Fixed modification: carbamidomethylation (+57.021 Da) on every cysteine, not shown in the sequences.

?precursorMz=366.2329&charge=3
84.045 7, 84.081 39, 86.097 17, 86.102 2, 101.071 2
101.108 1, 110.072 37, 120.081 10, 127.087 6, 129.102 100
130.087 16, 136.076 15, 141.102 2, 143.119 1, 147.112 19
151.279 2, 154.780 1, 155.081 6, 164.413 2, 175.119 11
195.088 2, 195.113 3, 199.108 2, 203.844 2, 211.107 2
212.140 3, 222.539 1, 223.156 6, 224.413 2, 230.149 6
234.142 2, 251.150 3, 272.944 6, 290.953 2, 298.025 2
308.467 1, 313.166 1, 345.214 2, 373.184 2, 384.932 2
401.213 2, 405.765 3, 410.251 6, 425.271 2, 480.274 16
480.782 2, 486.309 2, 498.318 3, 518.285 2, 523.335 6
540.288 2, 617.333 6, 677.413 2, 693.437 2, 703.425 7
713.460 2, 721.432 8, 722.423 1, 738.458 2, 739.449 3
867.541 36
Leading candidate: TKGPVRLPTK (99%)
Mods: none | Formula: C49H89N15O13 | Calculated mass: 1095.6764 Da | Precursor error: +0.4 ppm | Cleavages seen: 7 of 9 | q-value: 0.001 | Protein: Small ribosomal subunit protein uS10 domain-containing protein (BJF96_g6860, A0A2J8FD94) | Position in protein: 49-58 | Species: Verticillium dahliae | Precursor neutral mass: 1095.677 Da
Peak labels:
147.112,y1
345.214,y3
713.460,y6
405.765,y7^2
867.541,y8
498.318,y9^2
230.149,b2
425.271,b8^2
129.102,y1-H2O
130.087,y1-NH3
212.140,b2-H2O
410.251,internal GPVR
84.081,K-NH3 immonium
86.097,L/I immonium
101.108,K immonium

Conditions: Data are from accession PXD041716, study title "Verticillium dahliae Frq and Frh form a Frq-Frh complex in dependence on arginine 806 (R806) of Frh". Organism(s): Verticillium dahliae JR2. The digesting enzyme was trypsin. Instrument of acquisition: Q Exactive HF. Note that fragments of known charge are reported as if singly charged.